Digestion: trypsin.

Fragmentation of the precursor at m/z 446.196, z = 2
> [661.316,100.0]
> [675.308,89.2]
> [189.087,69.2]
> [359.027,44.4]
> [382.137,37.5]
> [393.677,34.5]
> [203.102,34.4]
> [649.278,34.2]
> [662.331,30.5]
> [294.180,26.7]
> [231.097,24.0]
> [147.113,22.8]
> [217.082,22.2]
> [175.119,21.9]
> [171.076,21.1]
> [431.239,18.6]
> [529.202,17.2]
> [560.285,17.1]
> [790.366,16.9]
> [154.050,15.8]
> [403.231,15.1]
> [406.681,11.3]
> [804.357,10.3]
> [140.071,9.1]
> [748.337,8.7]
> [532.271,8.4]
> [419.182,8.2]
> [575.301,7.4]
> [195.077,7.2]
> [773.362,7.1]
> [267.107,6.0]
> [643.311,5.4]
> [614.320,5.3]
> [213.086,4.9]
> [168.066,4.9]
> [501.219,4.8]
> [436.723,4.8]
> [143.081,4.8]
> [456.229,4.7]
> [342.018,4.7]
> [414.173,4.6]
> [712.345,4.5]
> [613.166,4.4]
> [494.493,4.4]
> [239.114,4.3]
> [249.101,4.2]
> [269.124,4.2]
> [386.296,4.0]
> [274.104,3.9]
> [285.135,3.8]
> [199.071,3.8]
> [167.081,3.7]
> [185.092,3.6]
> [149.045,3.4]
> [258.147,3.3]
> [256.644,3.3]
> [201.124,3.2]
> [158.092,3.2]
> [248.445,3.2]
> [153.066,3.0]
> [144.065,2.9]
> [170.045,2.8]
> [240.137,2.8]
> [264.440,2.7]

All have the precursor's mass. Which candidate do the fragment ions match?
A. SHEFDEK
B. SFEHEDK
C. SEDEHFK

Candidate C.

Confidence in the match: firm, 99%
Annotated peaks: 147.113 y1, 189.087 a2, 199.071 b2-H2O, 217.082 b2, 294.180 y2, 382.137 int(DEH), 393.677 y6-H2O 2+, 431.239 y3, 529.202 int(DEHF), 560.285 y4, 675.308 y5, 804.357 y6